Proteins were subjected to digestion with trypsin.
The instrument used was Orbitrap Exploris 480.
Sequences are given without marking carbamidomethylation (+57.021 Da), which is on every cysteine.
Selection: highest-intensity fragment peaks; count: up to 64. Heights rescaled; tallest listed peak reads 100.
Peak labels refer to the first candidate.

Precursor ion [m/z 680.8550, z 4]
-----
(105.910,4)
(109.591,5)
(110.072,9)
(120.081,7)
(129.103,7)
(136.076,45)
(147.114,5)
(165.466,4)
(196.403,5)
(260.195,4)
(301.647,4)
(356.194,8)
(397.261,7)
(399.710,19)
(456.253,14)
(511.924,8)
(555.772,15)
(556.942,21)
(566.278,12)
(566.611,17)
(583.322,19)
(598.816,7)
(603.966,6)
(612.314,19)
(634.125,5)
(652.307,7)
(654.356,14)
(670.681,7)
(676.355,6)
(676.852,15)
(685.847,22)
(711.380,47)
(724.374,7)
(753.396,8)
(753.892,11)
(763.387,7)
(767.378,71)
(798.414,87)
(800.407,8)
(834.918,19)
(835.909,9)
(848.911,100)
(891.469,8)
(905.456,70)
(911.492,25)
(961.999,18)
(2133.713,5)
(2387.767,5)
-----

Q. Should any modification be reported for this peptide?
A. Yes, the peptide bears cyclisation to pyroglutamate on the N-terminus.

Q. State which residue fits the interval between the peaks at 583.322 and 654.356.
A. Delta = 71.034; match: alanine (A) (residue mass 71.037).

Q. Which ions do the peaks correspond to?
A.
147.114	y(1) +K
260.195	y(2) +L
397.261	y(3) +H
583.322	y(5) +GE
654.356	y(6) +A
711.380	y(7) +G
356.194	y(7)^2
798.414	y(8) +S
399.710	y(8)^2
911.492	y(9) +L
456.253	y(9)^2
555.772	b(9)^2
612.314	b(10)^2 +I
685.847	b(11)^2 +F
767.378	b(12)^2 +Y
511.924	b(12)^3
848.911	b(13)^2 +Y
566.278	b(13)^3
905.456	b(14)^2 +L
603.966	b(14)^3
961.999	b(15)^2 +L
670.681	b(16)^3 +S
129.103	y(1)-H2O
676.852	b(11)-H2O^2
676.355	precursor-H2O^4
110.072	imm(H)
120.081	imm(F)
136.076	imm(Y)
566.611	b(13)^3 isotope

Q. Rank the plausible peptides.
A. (pyro)-QAKEERTFHIFYYLLSGAGEHLK (confidence 99%)